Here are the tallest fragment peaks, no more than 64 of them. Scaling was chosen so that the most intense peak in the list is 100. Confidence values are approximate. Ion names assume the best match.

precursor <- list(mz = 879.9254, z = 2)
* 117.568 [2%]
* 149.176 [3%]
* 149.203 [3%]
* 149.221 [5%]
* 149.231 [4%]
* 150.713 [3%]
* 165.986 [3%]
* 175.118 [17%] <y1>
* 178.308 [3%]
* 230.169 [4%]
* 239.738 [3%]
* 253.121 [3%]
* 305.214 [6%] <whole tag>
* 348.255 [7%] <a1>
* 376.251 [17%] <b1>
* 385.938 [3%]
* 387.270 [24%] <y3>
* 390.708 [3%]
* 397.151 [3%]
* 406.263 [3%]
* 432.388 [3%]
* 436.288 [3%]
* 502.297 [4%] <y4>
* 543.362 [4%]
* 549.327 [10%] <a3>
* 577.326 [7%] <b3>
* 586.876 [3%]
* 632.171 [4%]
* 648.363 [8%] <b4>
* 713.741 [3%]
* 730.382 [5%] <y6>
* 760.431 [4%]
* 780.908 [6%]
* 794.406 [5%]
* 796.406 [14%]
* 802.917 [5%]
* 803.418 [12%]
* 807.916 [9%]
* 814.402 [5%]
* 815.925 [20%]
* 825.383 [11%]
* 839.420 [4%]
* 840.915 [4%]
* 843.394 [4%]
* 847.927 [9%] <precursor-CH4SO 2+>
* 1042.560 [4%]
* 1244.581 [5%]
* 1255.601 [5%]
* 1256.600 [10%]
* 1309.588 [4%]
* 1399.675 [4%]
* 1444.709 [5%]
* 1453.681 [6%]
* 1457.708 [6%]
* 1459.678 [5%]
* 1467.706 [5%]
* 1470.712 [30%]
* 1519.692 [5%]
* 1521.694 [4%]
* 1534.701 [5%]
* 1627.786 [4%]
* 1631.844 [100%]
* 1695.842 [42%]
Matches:
* [TMTpro]-ASNAM[Oxidation]M[Oxidation]SNNDLVR (confidence 0.99)
Calculated mass: 1757.8361 Da
Precursor mass error: +0.1 ppm
Backbone bonds with an ion: 7 of 12
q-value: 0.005
From protein: Tropomodulin-1 (Tmod1, P49813)
Residues: 328-340
Organism: Mus musculus

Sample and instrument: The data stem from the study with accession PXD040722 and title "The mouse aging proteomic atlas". The biological material was derived from Mus musculus. The sample: strain: C57BL/6J; genotype: wild type; mixed in run: ages 6, 15, 24 and 30 months. Peptides were produced with trypsin as the protease. The peptides were measured on Orbitrap Fusion Lumos.